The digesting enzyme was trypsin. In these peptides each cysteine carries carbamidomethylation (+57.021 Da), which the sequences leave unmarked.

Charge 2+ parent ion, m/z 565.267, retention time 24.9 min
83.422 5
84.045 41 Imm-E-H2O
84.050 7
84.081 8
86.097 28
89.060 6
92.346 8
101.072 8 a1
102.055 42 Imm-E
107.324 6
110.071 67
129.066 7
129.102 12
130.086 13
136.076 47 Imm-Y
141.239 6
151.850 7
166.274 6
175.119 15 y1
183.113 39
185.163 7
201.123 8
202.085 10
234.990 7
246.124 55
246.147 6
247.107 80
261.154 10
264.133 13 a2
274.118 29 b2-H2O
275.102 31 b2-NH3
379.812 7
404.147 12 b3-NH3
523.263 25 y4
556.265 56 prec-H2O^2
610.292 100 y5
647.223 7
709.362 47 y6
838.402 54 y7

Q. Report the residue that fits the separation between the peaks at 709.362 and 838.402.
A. The separation is 129.040, consistent with glutamate (E) at residue mass 129.043.

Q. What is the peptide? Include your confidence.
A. {"QYEVSNYAR": 0.99}

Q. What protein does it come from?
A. Heme chaperone HemW (EC547_05575, A0AB37UYU3, Helicobacter pylori), residues 229 to 237; number of other genes with the same peptide: 33.